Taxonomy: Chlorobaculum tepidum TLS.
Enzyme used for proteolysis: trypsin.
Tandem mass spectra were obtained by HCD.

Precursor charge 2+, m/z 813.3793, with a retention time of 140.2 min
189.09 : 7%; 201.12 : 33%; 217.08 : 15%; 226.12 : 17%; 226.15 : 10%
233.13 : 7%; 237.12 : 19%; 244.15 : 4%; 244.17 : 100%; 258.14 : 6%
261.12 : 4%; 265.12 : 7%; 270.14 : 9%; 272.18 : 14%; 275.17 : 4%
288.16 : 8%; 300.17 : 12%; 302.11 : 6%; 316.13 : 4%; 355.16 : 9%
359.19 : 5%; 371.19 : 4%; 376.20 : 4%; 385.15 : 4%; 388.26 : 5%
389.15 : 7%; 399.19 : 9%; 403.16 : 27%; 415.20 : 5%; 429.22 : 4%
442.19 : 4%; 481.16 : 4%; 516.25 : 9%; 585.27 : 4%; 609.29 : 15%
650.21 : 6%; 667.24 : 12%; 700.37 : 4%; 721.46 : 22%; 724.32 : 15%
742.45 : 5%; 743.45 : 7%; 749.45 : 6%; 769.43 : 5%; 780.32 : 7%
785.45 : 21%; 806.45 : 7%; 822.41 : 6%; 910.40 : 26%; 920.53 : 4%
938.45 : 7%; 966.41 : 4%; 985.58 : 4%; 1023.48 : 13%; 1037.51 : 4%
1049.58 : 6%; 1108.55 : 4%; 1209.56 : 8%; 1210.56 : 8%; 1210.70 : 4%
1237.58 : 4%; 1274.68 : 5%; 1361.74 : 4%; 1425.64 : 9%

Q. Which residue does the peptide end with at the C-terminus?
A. Lysine [K].

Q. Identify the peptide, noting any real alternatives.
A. TVSEWLWDSYDPK
P(correct): 99%

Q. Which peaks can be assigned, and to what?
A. b2 = 201.12, y2-H2O = 226.15, y2 = 244.17, b3-H2O = 270.14, b3 = 288.16, y3 = 359.19, internal SEW-H2O = 385.15, internal WDS = 389.15, b4-H2O = 399.19, internal SEW = 403.16, internal LWD = 415.20, internal EWL = 429.22, internal DSYD = 481.16, internal SEWL = 516.25, b5-H2O = 585.27, y5 = 609.29, y6 = 724.32, y7 = 910.40, y8 = 1023.48, y9 = 1209.56, y9 iso1 = 1210.56, y11 = 1425.64

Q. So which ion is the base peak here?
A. Ion y2 is the peak at m/z 244.17: the last 2 residues (PK), charge 1+.

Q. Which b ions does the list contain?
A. b2 and b3.

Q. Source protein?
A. Cytochrome c, putative (CT1734, Q8KBQ1), residues 115 to 127.